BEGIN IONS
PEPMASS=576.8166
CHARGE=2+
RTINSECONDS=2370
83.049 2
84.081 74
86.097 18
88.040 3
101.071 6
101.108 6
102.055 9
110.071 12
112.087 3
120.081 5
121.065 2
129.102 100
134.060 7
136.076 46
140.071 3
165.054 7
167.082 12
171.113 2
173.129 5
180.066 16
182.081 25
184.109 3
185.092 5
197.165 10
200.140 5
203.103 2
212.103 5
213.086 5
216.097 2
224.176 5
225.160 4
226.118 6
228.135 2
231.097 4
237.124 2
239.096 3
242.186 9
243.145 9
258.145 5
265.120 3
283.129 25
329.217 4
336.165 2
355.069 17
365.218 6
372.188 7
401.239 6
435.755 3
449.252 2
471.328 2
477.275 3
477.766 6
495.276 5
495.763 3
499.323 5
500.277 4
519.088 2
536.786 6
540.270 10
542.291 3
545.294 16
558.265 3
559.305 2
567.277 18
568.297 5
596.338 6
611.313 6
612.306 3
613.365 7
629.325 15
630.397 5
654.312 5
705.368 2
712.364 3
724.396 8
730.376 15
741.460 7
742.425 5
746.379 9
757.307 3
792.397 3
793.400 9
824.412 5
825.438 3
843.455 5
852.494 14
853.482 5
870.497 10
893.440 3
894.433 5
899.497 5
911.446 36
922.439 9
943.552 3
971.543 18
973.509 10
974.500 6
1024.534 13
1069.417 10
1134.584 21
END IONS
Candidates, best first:
* KLSGLNKETY - 99%
PTMs: none
Formula: C51H85N13O17
Theoretical neutral mass: 1151.6186 Da
Mass error: +0.0 ppm
Source protein: Origin recognition complex subunit 6 (ORC6, Q9Y5N6)
Measured neutral mass: 1151.619 Da
Marked peaks:
mz,ion
84.081,immonium K-NH3
86.097,immonium L/I
101.108,a1
102.055,immonium E
136.076,immonium Y
182.081,y1
224.176,b2-H2O
225.160,b2-NH3
242.186,b2
258.145,int(LSG)
265.120,y2-H2O
283.129,y2
329.217,b3
372.188,int(NKE)
435.755,b8(2+)
471.328,a5
477.275,b9-H2O(2+)
477.766,b9-NH3(2+)
499.323,b5
540.270,y4
568.297,parent-NH3(2+)
596.338,b6-NH3
613.365,b6
654.312,y5
741.460,b7
824.412,y7
852.494,b8-H2O
853.482,b8-NH3
870.497,b8
893.440,y8-H2O
911.446,y8
943.552,a9
971.543,b9
1024.534,y9

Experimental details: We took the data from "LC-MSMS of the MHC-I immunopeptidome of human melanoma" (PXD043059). The sample comes from Homo sapiens. Peptides analyzed as is, no protease digest. MS used: orbitrap.